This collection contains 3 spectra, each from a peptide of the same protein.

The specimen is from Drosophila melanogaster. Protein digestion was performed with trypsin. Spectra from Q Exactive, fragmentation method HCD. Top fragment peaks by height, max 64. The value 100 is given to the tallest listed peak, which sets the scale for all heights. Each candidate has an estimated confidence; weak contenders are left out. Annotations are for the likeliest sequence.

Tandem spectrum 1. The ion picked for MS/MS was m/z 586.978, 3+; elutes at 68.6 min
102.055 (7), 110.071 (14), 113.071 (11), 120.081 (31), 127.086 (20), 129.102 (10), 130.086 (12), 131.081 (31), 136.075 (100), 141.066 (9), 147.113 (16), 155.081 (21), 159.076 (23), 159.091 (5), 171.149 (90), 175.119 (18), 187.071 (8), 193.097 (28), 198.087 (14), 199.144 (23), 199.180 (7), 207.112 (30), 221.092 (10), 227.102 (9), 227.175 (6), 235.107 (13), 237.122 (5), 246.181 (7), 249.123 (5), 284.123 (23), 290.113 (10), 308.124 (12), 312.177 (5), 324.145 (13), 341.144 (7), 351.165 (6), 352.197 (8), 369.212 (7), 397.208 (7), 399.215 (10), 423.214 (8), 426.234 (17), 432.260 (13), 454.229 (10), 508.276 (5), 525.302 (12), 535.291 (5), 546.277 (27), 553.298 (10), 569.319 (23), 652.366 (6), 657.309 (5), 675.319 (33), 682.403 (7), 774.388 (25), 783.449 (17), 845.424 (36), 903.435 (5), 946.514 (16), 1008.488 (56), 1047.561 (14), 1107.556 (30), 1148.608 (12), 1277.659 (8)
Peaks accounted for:
102.055,imm. E
110.071,imm. H
120.081,imm. F
127.086,int(GP-CO)
136.075,imm. Y
155.081,int(GP)
159.076,int(EG-CO)
171.149,a2
175.119,y1
187.071,int(EG)
199.144,b2
207.112,int(YA-CO)
227.102,int(PE)
235.107,int(YA)
284.123,int(GPE)
312.177,y2
341.144,int(GPEG)
397.208,int(PEGL)
423.214,y7²⁺
546.277,y4
652.366,b7
657.309,y5-H2O
675.319,y5
774.388,y6
845.424,y7
1008.488,y8
1107.556,y9
1277.659,y11
Rank 1: VVGPEGLVYAVEFSHR
Est. probability: 0.99
Competing matches: none

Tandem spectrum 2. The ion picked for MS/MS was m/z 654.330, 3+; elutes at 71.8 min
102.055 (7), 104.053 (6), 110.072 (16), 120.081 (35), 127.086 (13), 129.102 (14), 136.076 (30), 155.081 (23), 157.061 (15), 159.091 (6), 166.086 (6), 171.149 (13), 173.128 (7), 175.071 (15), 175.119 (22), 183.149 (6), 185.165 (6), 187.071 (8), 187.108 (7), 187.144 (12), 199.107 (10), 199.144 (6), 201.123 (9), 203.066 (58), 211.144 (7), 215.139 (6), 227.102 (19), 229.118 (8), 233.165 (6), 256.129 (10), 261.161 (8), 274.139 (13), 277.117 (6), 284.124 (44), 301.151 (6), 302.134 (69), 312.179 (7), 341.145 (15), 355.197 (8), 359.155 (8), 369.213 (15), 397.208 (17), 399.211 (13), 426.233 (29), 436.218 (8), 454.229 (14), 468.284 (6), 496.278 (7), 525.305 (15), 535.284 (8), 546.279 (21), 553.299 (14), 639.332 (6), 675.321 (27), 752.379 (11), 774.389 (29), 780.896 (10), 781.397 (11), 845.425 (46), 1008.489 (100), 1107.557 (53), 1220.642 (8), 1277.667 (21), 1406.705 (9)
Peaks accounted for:
102.055,imm. E
110.072,imm. H
120.081,imm. F
127.086,int(GP-CO)
136.076,imm. Y
155.081,int(GP)
171.149,int(VV-CO)
175.071,a2
175.119,y1
187.071,int(EG)
199.107,int(PE-CO)
199.144,int(VV)
201.123,int(VE-CO)
203.066,b2
227.102,int(PE)
229.118,int(VE)
274.139,a3
277.117,int(EF)
284.124,b3-H2O
302.134,b3
312.179,y2
341.145,int(GPEG)
397.208,int(PEGL)
399.211,y3
496.278,int(PEGLV)
546.279,y4
639.332,y11²⁺
675.321,y5
752.379,y13²⁺
774.389,y6
780.896,y14²⁺
781.397,y14²⁺ M+1
845.425,y7
1008.489,y8
1107.557,y9
1220.642,y10
1277.667,y11
1406.705,y12
Rank 1: SDVVGPEGLVYAVEFSHR
Est. probability: 0.99
Competing matches: none

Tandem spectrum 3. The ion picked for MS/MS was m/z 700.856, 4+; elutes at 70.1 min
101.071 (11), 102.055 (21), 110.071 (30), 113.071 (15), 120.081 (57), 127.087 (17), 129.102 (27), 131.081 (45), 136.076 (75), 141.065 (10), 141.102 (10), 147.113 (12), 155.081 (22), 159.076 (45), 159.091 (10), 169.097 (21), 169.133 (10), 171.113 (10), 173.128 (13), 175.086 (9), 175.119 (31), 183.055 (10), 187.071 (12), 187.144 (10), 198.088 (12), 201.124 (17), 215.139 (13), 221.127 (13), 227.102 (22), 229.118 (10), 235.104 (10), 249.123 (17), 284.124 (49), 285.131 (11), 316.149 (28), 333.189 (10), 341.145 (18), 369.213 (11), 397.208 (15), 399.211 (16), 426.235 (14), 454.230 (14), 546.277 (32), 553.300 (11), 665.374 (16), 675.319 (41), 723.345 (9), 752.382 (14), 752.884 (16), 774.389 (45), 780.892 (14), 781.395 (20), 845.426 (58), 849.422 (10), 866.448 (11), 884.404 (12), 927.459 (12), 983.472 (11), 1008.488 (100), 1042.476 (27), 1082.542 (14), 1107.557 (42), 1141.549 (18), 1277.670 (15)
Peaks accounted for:
102.055,imm. E
110.071,imm. H
120.081,imm. F
127.087,int(GP-CO)
131.081,a2
136.076,imm. Y
141.065,b2-H2O
155.081,int(GP)
159.076,b2
171.113,int(GL)
173.128,int(TV-CO)
175.119,y1
187.071,int(EG)
198.088,b3-H2O
201.124,int(TV)
227.102,int(PE)
229.118,int(VE)
284.124,int(GPE)
341.145,int(GPEG)
397.208,int(PEGL)
399.211,y3
546.277,y4
675.319,y5
723.345,b8-H2O
752.382,y13²⁺
752.884,y13²⁺ M+1
774.389,y6
780.892,y14²⁺
781.395,y14²⁺ M+1
845.426,y7
927.459,b10
1008.488,y8
1042.476,b11
1107.557,y9
1141.549,b12
1277.670,y11
Rank 1: ASGTTVSHVSDVVGPEGLVYAVEFSHR
Est. probability: 0.99
Competing matches: none

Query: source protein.
rRNA 2'-O-methyltransferase fibrillarin (Fib, Q9W1V3).

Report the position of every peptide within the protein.
ASGTTVSHVSDVVGPEGLVYAVEFSHR (194-220), SDVVGPEGLVYAVEFSHR (203-220), VVGPEGLVYAVEFSHR (205-220).

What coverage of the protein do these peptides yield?
27 of 344 residues; coverage 8%.